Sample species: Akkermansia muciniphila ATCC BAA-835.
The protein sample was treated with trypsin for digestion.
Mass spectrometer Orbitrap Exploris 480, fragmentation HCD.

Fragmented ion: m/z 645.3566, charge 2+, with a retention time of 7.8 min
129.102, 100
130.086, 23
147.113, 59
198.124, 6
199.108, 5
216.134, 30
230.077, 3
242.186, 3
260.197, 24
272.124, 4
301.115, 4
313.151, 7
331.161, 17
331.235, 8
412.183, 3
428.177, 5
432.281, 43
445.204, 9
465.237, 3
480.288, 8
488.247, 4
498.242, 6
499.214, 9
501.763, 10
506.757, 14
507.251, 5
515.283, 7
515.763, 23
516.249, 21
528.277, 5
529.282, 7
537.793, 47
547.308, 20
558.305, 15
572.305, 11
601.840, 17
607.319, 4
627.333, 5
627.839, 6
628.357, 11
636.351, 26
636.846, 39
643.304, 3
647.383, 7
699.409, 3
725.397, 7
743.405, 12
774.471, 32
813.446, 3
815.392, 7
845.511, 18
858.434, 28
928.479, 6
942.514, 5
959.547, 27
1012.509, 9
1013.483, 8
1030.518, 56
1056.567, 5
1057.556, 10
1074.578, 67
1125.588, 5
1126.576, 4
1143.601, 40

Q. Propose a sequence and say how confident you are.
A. SKDNAKVDTAIK
ID confidence: 99%

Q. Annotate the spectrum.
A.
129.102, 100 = y1-H2O+
130.086, 23 = y1-NH3+
147.113, 59 = y1+
198.124, 6 = b2-H2O+
199.108, 5 = b2-NH3+
216.134, 30 = b2+
230.077, 3 = int DN
242.186, 3 = y2-H2O+
260.197, 24 = y2+
272.124, 4 = ?
301.115, 4 = int DNA
313.151, 7 = b3-H2O+
331.161, 17 = b3+
331.235, 8 = y3+
412.183, 3 = ?
428.177, 5 = b4-NH3+
432.281, 43 = y4+
445.204, 9 = b4+
465.237, 3 = ?
480.288, 8 = ?
488.247, 4 = ?
498.242, 6 = ?
499.214, 9 = b5-NH3+
501.763, 10 = ?
506.757, 14 = b10-H2O++
507.251, 5 = b10-NH3++
515.283, 7 = ?
515.763, 23 = b10++
516.249, 21 = ?
528.277, 5 = ?
529.282, 7 = y10-NH3++
537.793, 47 = y10++
547.308, 20 = y5+
558.305, 15 = ?
572.305, 11 = b11++
601.840, 17 = y11++
607.319, 4 = ?
627.333, 5 = ?
627.839, 6 = ?
628.357, 11 = ?
636.351, 26 = p-H2O++
636.846, 39 = p-NH3++
643.304, 3 = ?
647.383, 7 = ?
699.409, 3 = ?
725.397, 7 = b7-H2O+
743.405, 12 = b7+
774.471, 32 = y7+
813.446, 3 = ?
815.392, 7 = ?
845.511, 18 = y8+
858.434, 28 = b8+
928.479, 6 = ?
942.514, 5 = ?
959.547, 27 = y9+
1012.509, 9 = b10-H2O+
1013.483, 8 = b10-NH3+
1030.518, 56 = b10+
1056.567, 5 = y10-H2O+
1057.556, 10 = y10-NH3+
1074.578, 67 = y10+
1125.588, 5 = b11-H2O+
1126.576, 4 = b11-NH3+
1143.601, 40 = b11+

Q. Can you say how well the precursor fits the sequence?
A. The mass error is 0.0 ppm, as the calculated m/z is 645.3566.

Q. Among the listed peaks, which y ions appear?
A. y1, y2, y3, y4, y5, y7, y8, y9, y10 and y11.

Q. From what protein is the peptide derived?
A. Tetratricopeptide TPR_2 repeat protein (Amuc_0544, B2UP12), residues 875 to 886.